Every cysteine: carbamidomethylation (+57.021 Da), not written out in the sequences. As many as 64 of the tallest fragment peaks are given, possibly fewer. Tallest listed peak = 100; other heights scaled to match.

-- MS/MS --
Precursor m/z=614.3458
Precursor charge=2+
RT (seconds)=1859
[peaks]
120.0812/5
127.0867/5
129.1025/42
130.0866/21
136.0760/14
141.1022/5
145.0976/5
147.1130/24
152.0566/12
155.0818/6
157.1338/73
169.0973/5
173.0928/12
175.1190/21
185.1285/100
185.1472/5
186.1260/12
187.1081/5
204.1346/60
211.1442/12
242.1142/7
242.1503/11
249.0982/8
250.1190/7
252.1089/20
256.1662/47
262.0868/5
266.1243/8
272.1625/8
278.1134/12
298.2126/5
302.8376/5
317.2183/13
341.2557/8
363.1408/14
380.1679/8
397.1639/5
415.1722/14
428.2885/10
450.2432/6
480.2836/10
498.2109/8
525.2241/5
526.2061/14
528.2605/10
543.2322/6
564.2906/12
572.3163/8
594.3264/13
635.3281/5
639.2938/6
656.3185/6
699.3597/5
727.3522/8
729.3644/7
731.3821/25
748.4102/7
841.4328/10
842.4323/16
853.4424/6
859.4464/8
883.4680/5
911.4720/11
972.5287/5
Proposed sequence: LAAIQHNYIGK
Assignment confidence: very strong
Mods: none
Chemical formula: C56H90N16O15
Mass error: -0.1 ppm
From protein: Sodium:dicarboxylate symporter (PMI1019, B4ETJ1)
Observed mass: 1226.677 Da
Peaks accounted for:
* 129.1025 = y1-18
* 130.0866 = y1-17
* 136.0760 = imm. Y
* 147.1130 = y1
* 157.1338 = a2
* 185.1285 = b2
* 186.1260 = y2-18
* 187.1081 = y2-17
* 204.1346 = y2
* 242.1503 = int. IQ
* 250.1190 = int. NY-28
* 252.1089 = int. HN
* 256.1662 = b3
* 266.1243 = int. QH
* 278.1134 = int. NY
* 317.2183 = y3
* 380.1679 = int. QHN
* 415.1722 = int. HNY
* 450.2432 = int. AIQH
* 480.2836 = y4
* 528.2605 = int. HNYI
* 543.2322 = int. QHNY
* 594.3264 = y5
* 731.3821 = y6
* 748.4102 = b7
* 859.4464 = y7
* 911.4720 = b8
* 972.5287 = y8

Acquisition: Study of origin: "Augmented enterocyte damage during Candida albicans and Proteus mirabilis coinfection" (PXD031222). Organisms in this study: Candida albicans and Proteus mirabilis HI4320. Sample details: strain: HI4320; medium: KBM cell culture medium; treatment: none (unconditioned medium); time: 5 h. Protease: trypsin. Source instrument: Q Exactive HF.